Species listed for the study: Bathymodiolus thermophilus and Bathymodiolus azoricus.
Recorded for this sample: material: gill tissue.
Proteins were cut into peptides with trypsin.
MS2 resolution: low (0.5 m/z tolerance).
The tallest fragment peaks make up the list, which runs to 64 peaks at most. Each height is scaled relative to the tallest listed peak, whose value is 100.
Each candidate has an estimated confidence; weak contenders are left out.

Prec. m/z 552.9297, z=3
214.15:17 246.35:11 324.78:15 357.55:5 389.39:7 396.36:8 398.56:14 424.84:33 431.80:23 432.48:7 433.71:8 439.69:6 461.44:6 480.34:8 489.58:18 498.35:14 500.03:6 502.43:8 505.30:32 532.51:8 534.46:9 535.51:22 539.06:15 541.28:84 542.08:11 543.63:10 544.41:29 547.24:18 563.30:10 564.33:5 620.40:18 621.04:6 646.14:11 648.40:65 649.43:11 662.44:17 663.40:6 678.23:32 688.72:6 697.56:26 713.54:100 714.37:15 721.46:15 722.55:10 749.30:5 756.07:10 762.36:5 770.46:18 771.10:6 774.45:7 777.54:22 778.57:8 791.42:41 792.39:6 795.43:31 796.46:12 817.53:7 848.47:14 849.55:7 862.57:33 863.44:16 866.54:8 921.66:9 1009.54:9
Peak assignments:
mz,ion
246.35,y2+
648.40,y6+
324.78,y6++
795.43,y7+
398.56,y7++
866.54,y8+
433.71,y8++
498.35,y9++
214.15,b2+
563.30,b5+
662.44,b6+
791.42,b7+
396.36,b7++
862.57,b8+
431.80,b8++
1009.54,b9+
505.30,b9++
756.07,b14++
389.39,y7-H2O++
424.84,y8-H2O++
713.54,y13-H2O++
774.45,b7-NH3+
697.56,b13-H2O++
649.43,y6+ iso1
663.40,b6+ iso1
792.39,b7+ iso1
796.46,y7+ iso1
863.44,b8+ iso1
Candidates:
1. VNADYVEAFTN[Deamidated]GEVK: 0.98
Modifications: deamidation on N11 | Formula: C73H109N17O27 | Theoretical neutral mass: 1655.7679 Da | Precursor error: -0.4 ppm | Matched intensity: 55% | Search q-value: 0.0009 | Residues whose order the peaks leave open: V1-N2, A3-Y5, T10-E13